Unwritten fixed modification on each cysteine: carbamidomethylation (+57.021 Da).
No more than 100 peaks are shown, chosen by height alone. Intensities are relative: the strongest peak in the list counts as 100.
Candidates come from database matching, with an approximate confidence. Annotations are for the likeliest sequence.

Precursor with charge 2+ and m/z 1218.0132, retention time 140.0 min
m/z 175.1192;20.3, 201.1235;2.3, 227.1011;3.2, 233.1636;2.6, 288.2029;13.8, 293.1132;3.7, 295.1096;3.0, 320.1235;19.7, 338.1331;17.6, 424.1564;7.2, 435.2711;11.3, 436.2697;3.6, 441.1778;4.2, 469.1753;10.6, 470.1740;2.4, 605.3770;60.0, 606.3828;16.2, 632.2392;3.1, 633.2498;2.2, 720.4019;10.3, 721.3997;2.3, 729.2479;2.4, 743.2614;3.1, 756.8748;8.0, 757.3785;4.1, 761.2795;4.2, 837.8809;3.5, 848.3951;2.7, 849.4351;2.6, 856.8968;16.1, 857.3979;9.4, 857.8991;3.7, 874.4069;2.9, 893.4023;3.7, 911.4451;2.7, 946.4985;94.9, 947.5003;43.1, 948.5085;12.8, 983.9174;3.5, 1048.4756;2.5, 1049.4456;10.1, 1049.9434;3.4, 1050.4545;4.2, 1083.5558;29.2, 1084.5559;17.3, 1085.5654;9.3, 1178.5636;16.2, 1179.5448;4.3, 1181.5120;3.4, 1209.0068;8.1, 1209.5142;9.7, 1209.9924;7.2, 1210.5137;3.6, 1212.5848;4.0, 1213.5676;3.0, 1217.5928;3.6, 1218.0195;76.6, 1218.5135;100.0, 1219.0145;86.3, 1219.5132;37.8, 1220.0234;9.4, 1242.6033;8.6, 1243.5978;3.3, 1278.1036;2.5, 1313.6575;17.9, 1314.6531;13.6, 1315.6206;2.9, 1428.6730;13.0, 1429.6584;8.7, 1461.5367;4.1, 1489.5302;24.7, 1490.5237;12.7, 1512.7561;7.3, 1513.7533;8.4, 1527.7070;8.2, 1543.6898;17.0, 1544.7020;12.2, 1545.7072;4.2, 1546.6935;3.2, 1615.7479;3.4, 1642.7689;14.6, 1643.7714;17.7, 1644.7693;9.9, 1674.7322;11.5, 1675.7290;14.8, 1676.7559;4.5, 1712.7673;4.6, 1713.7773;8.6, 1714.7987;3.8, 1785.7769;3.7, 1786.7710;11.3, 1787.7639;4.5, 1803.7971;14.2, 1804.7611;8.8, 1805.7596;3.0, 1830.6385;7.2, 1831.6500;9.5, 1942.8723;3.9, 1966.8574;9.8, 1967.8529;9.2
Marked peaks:
y1 175.1192
y2 288.2029
y3 435.2711
y5 605.3770
y6 720.4019
y7 849.4351
y8 946.4985
y9 1083.5558
y10 1212.5848
y11 1313.6575
y12 1428.6730
y13 1543.6898
y14 1674.7322
y14(2+) 837.8809
y15 1803.7971
y16 1966.8574
y16(2+) 983.9174
y17(2+) 1049.4456
b3 338.1331
b4 469.1753
b5 632.2392
b6 761.2795
b12 1489.5302
b15 1830.6385
y15-H2O 1785.7769
y15-NH3 1786.7710
y15-H2O(2+) 893.4023
b3-H2O 320.1235
b6-H2O 743.2614
a4 441.1778
a12 1461.5367
p-H2O(2+) 1209.0068
internal PE 227.1011
internal YE 293.1132
internal YM 295.1096
internal MYE 424.1564
b4 isotope 470.1740
y5 isotope 606.3828
y6 isotope 721.3997
y8 isotope 947.5003
y8 2nd isotope 948.5085
y17(2+) isotope 1049.9434
y9 isotope 1084.5559
y9 2nd isotope 1085.5654
p-H2O(2+) isotope 1209.5142
y11 isotope 1314.6531
b12 isotope 1490.5237
y13 isotope 1544.7020
y13 2nd isotope 1545.7072
y14 isotope 1675.7290
y15-NH3 isotope 1787.7639
b15 isotope 1831.6500
y16 isotope 1967.8529
Ranked matches:
1. SSYMYEMDDTEHPEDGIFIR (99%)
Modified residues: none
Chemical formula: C105H151N25O38S2
Matched intensity: 55%
Bond coverage: 16 of 19
Species: Homo sapiens
Neutral mass: 2434.012 Da

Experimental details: Sample species: Homo sapiens. The fragmentation method was HCD.